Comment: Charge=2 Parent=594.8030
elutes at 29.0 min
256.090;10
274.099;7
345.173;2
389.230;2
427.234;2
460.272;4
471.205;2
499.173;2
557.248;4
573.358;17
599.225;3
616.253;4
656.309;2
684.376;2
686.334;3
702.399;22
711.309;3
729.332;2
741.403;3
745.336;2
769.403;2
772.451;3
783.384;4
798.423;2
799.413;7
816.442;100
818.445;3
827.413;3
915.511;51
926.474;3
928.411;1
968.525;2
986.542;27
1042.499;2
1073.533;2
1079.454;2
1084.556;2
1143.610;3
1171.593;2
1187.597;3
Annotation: 256.090: b3-H2O | 274.099: b3 | 460.272: y4 | 573.358: y5 | 599.225: b6-NH3 | 616.253: b6 | 702.399: y6 | 729.332: b7 | 798.423: y7-H2O | 799.413: y7-NH3 | 816.442: y7 | 915.511: y8 | 968.525: y9-H2O | 986.542: y9 | 1042.499: b10
Best candidate: DSAVNELAELK, very strong
Mods: none
Calculated monoisotopic mass: 1187.6034 Da
Mass error: -10.0 ppm
Bonds covered: 7 of 10
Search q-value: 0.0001
Neutral mass: 1187.591 Da

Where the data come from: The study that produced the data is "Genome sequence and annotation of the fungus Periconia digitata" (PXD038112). The material is from Periconia digitata. Sample conditions: strain: Y3 (CNCM I-4278); material: mycelium. Proteins were subjected to digestion with trypsin. Instrument: timsTOF Pro.